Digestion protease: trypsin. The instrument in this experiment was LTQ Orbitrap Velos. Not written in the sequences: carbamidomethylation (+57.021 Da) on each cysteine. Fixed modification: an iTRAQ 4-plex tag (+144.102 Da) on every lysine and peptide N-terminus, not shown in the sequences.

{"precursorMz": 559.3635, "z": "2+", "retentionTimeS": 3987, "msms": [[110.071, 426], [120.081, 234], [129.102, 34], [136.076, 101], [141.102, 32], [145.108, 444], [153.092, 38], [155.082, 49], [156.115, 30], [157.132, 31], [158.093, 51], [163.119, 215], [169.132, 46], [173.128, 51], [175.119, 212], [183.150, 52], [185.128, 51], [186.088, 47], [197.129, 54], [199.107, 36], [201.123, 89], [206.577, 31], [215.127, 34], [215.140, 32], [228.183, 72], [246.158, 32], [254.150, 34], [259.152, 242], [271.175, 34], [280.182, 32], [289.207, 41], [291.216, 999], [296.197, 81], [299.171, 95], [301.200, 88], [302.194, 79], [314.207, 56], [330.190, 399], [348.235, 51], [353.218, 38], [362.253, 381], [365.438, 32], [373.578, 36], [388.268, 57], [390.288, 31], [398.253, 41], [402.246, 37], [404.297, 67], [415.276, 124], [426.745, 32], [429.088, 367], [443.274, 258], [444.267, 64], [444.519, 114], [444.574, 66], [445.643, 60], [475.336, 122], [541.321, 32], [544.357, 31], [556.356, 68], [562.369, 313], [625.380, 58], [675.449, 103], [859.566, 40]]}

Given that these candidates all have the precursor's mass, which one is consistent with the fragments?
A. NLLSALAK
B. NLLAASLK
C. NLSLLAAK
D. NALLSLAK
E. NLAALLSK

Best fit: D

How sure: 0.99
Interpreted peaks:
y1: 291.216
y2: 362.253
y3: 475.336
y4: 562.369
y5: 675.449
y7: 859.566
b1: 259.152
b2: 330.190
b3: 443.274
b4: 556.356
y4-H2O: 544.357
b5-H2O: 625.380
a2: 302.194
a3: 415.276
internal AL-CO: 157.132
internal LS-CO: 173.128
internal AL: 185.128
internal LS: 201.123
internal LLS-H2O: 296.197
internal LLS: 314.207
cleaved tag: 145.108